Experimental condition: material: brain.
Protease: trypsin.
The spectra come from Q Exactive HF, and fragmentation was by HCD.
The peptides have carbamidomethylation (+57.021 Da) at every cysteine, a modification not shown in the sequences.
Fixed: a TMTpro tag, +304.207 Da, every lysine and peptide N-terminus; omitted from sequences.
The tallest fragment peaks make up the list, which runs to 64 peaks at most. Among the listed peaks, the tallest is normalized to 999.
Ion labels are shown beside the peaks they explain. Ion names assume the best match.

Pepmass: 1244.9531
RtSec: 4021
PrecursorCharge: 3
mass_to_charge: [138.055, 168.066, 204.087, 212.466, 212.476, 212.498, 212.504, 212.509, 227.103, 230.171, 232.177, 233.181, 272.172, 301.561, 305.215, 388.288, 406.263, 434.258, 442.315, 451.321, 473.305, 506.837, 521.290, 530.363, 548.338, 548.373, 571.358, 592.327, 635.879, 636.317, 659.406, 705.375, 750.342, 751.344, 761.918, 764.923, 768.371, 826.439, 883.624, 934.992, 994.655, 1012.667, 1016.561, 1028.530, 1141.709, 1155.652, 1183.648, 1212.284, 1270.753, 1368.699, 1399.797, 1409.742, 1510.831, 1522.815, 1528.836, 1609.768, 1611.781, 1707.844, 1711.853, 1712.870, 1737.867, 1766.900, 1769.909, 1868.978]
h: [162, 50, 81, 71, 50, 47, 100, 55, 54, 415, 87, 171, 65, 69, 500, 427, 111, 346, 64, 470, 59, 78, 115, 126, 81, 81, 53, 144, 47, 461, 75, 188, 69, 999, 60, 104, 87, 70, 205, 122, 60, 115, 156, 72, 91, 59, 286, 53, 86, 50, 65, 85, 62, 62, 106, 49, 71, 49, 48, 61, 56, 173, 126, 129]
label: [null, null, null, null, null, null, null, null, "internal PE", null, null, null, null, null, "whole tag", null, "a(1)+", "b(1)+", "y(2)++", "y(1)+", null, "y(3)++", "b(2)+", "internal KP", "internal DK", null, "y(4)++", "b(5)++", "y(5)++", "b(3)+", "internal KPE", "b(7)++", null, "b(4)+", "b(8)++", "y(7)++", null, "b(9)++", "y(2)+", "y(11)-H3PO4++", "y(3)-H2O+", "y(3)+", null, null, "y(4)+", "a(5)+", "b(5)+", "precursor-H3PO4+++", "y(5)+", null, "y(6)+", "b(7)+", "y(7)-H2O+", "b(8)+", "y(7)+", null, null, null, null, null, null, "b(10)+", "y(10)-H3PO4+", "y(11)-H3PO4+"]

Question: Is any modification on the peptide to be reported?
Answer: Yep: phosphorylation on S13.

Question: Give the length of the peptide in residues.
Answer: 21 residues in total.

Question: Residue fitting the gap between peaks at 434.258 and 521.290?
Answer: It works out to 87.032, which fits serine (S) (residue mass 87.032).

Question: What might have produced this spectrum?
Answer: {"ESDDKPEIEDVGS(ph)DEEEEEKK": "very strong, 99%"}

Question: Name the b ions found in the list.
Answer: b1, b2, b3, b4, b5, b7, b8, b9 and b10.

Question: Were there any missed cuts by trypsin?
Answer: 1 skipped, after K20.